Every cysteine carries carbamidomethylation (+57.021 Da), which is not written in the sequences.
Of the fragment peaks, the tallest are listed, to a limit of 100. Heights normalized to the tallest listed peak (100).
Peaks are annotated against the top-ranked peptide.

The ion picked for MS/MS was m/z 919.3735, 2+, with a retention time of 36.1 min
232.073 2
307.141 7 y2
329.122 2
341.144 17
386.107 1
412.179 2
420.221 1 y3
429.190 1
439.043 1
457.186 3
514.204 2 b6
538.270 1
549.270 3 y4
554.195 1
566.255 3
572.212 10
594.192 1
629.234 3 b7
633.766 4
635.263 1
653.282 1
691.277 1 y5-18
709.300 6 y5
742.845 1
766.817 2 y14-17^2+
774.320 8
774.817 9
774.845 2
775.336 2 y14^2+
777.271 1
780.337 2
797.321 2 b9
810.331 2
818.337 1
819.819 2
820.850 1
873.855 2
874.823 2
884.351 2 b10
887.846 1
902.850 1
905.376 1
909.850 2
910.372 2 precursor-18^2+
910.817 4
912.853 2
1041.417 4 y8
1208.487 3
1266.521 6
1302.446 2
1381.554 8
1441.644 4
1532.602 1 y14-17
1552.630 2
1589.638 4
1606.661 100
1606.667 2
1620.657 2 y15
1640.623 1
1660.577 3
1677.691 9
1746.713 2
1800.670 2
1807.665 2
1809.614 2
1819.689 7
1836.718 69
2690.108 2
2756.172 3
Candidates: {"GCAPGADPASNMCELCK": "possible", "GCAPAGDPASNMCELCK": "possible"}
These differ by one swap of neighbours.
Measured neutral mass: 1836.732 Da

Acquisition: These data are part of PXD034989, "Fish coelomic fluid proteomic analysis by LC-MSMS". Proteins were cut into peptides with trypsin. Data were collected on timsTOF Pro.